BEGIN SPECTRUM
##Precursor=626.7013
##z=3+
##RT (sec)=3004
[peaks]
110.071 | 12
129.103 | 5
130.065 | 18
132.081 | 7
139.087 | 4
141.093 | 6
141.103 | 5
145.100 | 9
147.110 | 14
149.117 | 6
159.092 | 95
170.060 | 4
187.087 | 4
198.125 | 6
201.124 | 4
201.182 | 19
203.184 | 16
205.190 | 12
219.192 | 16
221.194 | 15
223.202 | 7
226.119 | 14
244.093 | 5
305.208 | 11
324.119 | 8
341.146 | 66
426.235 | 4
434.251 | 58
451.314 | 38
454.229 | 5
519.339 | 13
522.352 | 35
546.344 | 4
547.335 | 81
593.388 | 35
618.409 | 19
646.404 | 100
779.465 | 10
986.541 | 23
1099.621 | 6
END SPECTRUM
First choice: (itraq8)-ELVPQDLWAAK(itraq8) - 99%
Mods: an iTRAQ 8-plex tag on the N-terminus and an iTRAQ 8-plex tag on K11
Calculated monoisotopic mass: 1877.0872 Da
Explained intensity: 75%
Bond coverage: 8 of 10
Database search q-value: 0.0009
Protein: Integrator complex subunit 10 (INTS10, A0A452DKX5)
Location: 16-26
Organism: Capra hircus
Neutral mass: 1877.082 Da
Residues the ladder does not order: P4-D6
Peaks accounted for:
* 159.092 = Imm-W
* 226.119 = int(PQ)
* 244.093 = int(QD)
* 305.208 = cleaved tag
* 341.146 = int(PQD)
* 434.251 = b1
* 451.314 = y1
* 454.229 = int(PQDL)
* 519.339 = a2
* 522.352 = y2
* 547.335 = b2
* 593.388 = y3
* 618.409 = a3
* 646.404 = b3
* 779.465 = y4
* 986.541 = b6
* 1099.621 = b7

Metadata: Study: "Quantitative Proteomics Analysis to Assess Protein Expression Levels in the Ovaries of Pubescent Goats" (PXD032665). This one is from Capra hircus. Conditions of this sample: strain: Anhui white goat; material: ovary; itraq mix: prepubertal and pubertal ovaries. Digestion was done with trypsin. Instrument | Q Exactive HF.